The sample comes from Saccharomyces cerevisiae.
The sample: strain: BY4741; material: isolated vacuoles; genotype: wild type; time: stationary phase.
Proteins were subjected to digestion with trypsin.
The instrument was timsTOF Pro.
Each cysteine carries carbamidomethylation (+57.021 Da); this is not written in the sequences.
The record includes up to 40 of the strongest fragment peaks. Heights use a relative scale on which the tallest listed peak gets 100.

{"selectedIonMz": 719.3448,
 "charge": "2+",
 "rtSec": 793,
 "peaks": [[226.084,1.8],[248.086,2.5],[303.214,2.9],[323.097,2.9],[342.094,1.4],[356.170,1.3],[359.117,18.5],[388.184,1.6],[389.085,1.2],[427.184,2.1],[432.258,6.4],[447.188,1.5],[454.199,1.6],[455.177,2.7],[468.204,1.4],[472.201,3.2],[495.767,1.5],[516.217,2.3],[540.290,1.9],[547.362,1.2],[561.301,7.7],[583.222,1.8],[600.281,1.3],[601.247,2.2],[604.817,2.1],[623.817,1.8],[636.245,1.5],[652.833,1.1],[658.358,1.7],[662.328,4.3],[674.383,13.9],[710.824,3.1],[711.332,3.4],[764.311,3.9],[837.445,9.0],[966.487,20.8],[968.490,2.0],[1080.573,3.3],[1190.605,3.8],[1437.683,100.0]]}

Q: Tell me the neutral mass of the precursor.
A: Computed: 1436.675 Da. Method: (m/z − 1.00728) × 2.

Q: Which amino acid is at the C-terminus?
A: That is arginine (R).

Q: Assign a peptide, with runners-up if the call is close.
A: DDQLEYLEEKR
Probability: 0.99
Competing matches: n/a

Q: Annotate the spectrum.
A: 303.214 -> y2 | 342.094 -> b3-NH3 | 359.117 -> b3 | 432.258 -> y3 | 454.199 -> b4-H2O | 455.177 -> b4-NH3 | 472.201 -> b4 | 540.290 -> y8++ | 561.301 -> y4 | 601.247 -> b5 | 652.833 -> y10-H2O++ | 674.383 -> y5 | 764.311 -> b6 | 837.445 -> y6 | 966.487 -> y7 | 1190.605 -> y9-NH3 | 1437.683 -> p

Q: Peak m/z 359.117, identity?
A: At m/z 359.117: b3, corresponding to the first 3 residues (DDQ), charge 1+.

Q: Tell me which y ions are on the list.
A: y2, y3, y4, y5, y6, y7 and y8.